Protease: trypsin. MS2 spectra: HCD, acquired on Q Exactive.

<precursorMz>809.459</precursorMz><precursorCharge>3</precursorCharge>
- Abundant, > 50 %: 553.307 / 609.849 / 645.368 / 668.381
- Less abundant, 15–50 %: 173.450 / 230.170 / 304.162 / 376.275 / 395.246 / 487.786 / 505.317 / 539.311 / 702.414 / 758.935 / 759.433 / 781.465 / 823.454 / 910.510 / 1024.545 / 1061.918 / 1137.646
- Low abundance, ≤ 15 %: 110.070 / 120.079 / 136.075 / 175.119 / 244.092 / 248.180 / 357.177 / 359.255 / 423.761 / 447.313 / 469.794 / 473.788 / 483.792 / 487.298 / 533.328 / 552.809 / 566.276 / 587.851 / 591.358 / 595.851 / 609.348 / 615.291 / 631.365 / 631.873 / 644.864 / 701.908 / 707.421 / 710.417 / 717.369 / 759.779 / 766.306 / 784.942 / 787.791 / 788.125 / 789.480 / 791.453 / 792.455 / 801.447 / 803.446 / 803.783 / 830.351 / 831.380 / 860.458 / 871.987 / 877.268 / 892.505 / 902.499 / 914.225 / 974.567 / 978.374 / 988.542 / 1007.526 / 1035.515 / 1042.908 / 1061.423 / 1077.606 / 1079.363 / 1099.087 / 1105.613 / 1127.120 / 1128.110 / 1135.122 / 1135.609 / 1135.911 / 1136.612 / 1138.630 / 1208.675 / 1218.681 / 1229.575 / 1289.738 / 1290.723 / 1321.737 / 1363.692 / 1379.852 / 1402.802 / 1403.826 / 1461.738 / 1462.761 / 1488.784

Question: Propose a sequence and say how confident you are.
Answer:
1. [TMT6plex]-K[TMT6plex]SN[Deamidated]GQMLAINEIYEK[TMT6plex] [near certain, 98%]

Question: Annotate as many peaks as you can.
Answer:
  136.075 immonium Y
  230.170 whole tag
  244.092 int. NE
  357.177 int. INE
  359.255 y(1)-NH3
  376.275 y(1)
  395.246 b(3) 2+
  423.761 b(4) 2+
  487.786 b(5) 2+
  505.317 y(2)
  553.307 b(6) 2+
  609.849 b(7) 2+
  645.368 b(8) 2+
  668.381 y(3)
  701.908 b(9) 2+
  702.414 b(9) 2+ isotope
  758.935 b(10) 2+
  759.433 b(10) 2+ isotope
  781.465 y(4)
  789.480 b(3)
  803.446 parent-H2O 3+
  803.783 parent-NH3 3+
  823.454 b(11) 2+
  892.505 y(5)-H2O
  910.510 y(5)
  974.567 b(5)
  1007.526 y(6)-NH3
  1024.545 y(6)
  1077.606 a(6)
  1105.613 b(6)
  1137.646 y(7)
  1208.675 y(8)
  1218.681 b(7)
  1289.738 b(8)
  1321.737 y(9)
  1402.802 b(9)

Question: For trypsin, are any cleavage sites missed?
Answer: It contains 1, located after K1.

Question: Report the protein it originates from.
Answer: Large ribosomal subunit protein eL20y (RPL18AB, P51418), residues 55 to 69; it is shared, with other genes numbering 2.

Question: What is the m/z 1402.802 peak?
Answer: m/z 1402.802 is identified as b(9), representing the first 9 residues (KSNGQMLAI), charge 1+.